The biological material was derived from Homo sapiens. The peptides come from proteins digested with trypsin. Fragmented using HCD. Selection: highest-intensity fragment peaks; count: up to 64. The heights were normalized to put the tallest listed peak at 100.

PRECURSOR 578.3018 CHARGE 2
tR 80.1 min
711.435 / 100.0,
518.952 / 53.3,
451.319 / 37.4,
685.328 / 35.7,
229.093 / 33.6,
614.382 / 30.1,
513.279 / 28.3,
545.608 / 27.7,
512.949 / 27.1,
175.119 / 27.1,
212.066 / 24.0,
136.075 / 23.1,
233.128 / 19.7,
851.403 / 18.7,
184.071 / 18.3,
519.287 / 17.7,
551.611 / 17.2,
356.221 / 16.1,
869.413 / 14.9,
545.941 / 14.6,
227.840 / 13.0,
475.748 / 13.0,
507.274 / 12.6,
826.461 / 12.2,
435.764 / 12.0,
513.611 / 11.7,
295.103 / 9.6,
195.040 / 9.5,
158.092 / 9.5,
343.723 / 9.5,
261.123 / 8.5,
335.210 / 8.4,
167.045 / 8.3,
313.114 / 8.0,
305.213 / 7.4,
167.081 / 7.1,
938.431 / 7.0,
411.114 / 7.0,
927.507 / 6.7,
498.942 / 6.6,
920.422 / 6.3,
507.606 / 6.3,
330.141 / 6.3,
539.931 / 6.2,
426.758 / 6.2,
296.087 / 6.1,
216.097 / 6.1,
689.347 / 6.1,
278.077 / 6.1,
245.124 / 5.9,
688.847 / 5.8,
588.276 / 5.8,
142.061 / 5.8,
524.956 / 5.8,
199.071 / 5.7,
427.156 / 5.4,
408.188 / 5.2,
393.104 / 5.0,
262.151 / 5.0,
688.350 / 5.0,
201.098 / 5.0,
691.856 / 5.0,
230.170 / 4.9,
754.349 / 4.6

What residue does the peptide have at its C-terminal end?
Lysine, i.e. K.

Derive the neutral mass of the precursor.
1154.589 Da, which is the difference m/z − 1.00728 multiplied by 2.

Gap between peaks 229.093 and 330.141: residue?
The spacing of 101.048 matches threonine (T), whose residue mass is 101.048.

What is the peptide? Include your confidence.
NNTDPYK(tmtpro)
Estimated probability: 99%

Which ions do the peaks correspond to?
ion	m/z
imm(Y)	136.075
a(2)	201.098
b(2)-NH3	212.066
b(2)	229.093
cleaved tag	305.213
b(3)-NH3	313.114
b(3)	330.141
b(4)-H2O	427.156
y(1)	451.319
y(2)	614.382
y(3)	711.435
y(4)	826.461
y(5)	927.507

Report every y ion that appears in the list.
y1, y2, y3, y4 and y5.